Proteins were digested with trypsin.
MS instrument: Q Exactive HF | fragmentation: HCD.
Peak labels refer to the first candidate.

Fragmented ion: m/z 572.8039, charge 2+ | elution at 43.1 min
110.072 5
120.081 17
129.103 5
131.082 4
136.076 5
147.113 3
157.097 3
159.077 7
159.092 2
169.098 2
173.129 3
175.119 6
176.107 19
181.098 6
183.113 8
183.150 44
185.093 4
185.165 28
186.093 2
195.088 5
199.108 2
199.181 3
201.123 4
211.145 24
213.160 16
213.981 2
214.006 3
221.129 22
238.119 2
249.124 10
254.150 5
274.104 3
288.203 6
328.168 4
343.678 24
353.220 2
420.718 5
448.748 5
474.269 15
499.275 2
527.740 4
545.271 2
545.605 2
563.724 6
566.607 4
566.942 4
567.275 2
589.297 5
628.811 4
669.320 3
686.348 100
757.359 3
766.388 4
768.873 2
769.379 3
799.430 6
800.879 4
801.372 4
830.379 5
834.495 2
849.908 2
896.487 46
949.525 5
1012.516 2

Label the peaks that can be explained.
{"immonium F": 120.081, "y1": 175.119, "internal TP-H2O": 181.098, "internal PL-CO": 183.150, "internal TP": 199.108, "internal PL": 211.145, "a2": 221.129, "b2": 249.124, "y2": 288.203, "b3-H2O": 328.168, "y6^2+": 343.678, "y8^2+": 448.748, "y4": 474.269, "y9^2+": 499.275, "y5": 589.297, "y6-NH3": 669.320, "y6": 686.348, "y7": 799.430, "y8": 896.487}

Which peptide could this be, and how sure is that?
#1 FTPLPDGELR, probability 99%

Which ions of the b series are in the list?
b2.

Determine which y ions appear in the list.
y1, y2, y4, y5, y6, y7, y8 and y9.